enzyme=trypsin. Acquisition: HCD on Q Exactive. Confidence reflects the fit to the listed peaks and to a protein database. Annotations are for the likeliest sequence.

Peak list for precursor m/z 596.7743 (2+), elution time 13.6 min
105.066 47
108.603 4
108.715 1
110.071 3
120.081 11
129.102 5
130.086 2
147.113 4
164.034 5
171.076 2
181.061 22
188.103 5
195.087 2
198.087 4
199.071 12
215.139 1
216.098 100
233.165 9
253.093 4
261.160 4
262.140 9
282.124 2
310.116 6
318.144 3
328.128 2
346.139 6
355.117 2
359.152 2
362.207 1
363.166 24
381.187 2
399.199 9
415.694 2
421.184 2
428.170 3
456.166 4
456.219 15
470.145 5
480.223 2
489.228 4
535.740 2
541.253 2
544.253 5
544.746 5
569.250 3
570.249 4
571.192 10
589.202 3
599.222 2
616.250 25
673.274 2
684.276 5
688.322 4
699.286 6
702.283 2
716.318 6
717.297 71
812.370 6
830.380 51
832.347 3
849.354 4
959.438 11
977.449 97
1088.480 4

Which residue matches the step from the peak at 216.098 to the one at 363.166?
The peaks are 147.068 apart, matching phenylalanine (F) with residue mass 147.068.

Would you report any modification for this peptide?
Yes, carbamidomethylation on C6.

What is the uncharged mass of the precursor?
1191.534 Da, obtained as 2 × (m/z − 1.00728).

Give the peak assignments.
{"147.113": "y1 +K", "262.140": "y2 +D", "399.199": "y3 +H", "456.219": "y4 +G", "616.250": "y5 +C[+57.0215]", "717.297": "y6 +T", "359.152": "y6²⁺", "830.380": "y7 +L", "415.694": "y7²⁺", "977.449": "y8 +F", "489.228": "y8²⁺", "216.098": "b2 +SQ", "363.166": "b3 +F", "129.102": "y1-H2O", "130.086": "y1-NH3", "381.187": "y3-H2O", "599.222": "y5-NH3", "699.286": "y6-H2O", "812.370": "y7-H2O", "959.438": "y8-H2O", "480.223": "y8-H2O²⁺", "1088.480": "y9-NH3", "544.253": "y9-H2O²⁺", "544.746": "y9-NH3²⁺", "198.087": "b2-H2O", "199.071": "b2-NH3", "346.139": "b3-NH3", "188.103": "a2", "195.087": "internal GH", "215.139": "internal LT", "233.165": "internal FL-CO", "253.093": "internal HD", "261.160": "internal FL", "310.116": "internal GHD", "355.117": "internal C[+57.0215]GH", "362.207": "internal FLT", "456.166": "internal TC[+57.0215]GH", "470.145": "internal C[+57.0215]GHD", "110.071": "H immonium", "120.081": "F immonium"}

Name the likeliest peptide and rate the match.
SQFLTC[+57.0215]GHDK, probability 99%